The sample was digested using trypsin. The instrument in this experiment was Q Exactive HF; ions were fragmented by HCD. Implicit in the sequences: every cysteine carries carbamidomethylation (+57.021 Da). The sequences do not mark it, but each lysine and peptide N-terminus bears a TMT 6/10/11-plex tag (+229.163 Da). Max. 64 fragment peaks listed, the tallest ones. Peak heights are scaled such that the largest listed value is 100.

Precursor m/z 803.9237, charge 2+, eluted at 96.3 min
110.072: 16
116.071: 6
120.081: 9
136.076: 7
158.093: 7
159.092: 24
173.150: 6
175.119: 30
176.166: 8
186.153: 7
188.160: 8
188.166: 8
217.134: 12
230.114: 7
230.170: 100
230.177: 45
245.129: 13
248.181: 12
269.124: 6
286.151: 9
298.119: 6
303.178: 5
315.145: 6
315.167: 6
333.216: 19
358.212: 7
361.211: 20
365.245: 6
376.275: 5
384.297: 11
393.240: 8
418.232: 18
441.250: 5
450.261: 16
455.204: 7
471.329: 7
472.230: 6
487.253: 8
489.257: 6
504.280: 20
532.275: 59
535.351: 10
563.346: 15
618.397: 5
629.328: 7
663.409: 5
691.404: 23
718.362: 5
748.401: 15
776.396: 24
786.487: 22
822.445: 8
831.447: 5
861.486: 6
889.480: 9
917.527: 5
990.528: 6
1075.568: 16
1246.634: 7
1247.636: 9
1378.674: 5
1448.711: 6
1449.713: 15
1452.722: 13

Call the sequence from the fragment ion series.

Precursor record: m/z 803.9237 | charge 2+ | neutral mass 1605.833 Da.

Stepping through the y ions from the C-terminus, beginning from water plus a proton (19.018):
y1 175.119: +156.101 = R
y2 303.178: +128.059 = Q
y3 489.257: +186.079 = W
y5 718.362: +229.105 = a gap that fits Q + T (order open)
y6 831.447: +113.085 = L/I
y8 1075.568: +244.121 = a gap that fits F + P, or L/I + M (order open)
y10 1246.634: +171.066 = a gap that fits G + N (order open)
The last y ion falls 360.21 short of MH+, which corresponds to M with the terminal +229.16

b-ion series, N-terminus onward, starting at 1.007 (a proton):
b1 361.211: +360.204 = M with the terminal +229.16
b2 418.232: +57.021 = G
b3 532.275: +114.043 = N
b4 629.328: +97.053 = P
b5 776.396: +147.068 = F
b6 889.480: +113.084 = L/I
b7 990.528: +101.048 = T

The complement of y 489.257 lies 128.06 from b 990.528: Q

With a calculated mass of 1605.829 Da, MGNPFLTQWQR is the matched peptide. Note that the steps do not separate L from I.

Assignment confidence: confident, 99%
Matched peaks:
120.081	Imm-F
158.093	y1-NH3
159.092	Imm-W
175.119	y1
230.170	tag ion
269.124	int GNP
286.151	y2-NH3
303.178	y2
333.216	a1
358.212	int PFL
361.211	b1
418.232	b2
472.230	y3-NH3
489.257	y3
504.280	a3
532.275	b3
629.328	b4
718.362	y5
748.401	a5
776.396	b5
831.447	y6
861.486	a6
889.480	b6
990.528	b7
1075.568	y8
1246.634	y10
1247.636	y10+i